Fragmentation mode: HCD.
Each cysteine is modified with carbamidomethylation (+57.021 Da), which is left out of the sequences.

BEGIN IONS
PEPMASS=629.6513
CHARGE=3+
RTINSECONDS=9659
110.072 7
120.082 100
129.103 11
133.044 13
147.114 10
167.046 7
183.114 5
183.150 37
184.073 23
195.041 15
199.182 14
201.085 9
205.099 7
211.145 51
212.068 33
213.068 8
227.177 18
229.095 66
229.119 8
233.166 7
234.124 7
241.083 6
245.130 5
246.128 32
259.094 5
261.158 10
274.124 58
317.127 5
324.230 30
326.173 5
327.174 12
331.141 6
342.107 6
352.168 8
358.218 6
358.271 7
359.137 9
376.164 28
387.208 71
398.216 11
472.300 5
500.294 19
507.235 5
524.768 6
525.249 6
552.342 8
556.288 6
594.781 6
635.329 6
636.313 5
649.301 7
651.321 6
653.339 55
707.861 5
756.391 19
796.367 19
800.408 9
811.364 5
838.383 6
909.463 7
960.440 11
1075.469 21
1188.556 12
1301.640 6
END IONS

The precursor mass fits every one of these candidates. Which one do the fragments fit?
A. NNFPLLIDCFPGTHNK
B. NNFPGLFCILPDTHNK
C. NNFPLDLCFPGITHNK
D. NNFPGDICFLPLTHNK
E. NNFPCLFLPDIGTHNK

Option A: NNFPLLIDCFPGTHNK.

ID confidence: high, 99%
Matched peaks:
imm F: 120.082
b2: 229.095
y6: 653.339
int(PL): 211.145
int(PL-CO): 183.150
b2-NH3: 212.068
int(PLL): 324.230
b3: 376.164
y9: 1075.469
y13^2+: 756.391
int(LL): 227.177
int(LL-CO): 199.182
imm C(cam): 133.044
y6^2+: 327.174
y10: 1188.556
y1-H2O: 129.103
y8: 960.440
y3: 398.216
y2: 261.158
y1: 147.114
y7: 800.408
b3-NH3: 359.137
int(PLLID): 552.342
int(ID): 229.119
imm H: 110.072
y5: 556.288
y11^2+: 651.321
y10^2+: 594.781
y6-H2O: 635.329
y11: 1301.640
int(FP): 245.130
y6-NH3: 636.313
y12^2+: 707.861
int(PGTHN): 507.235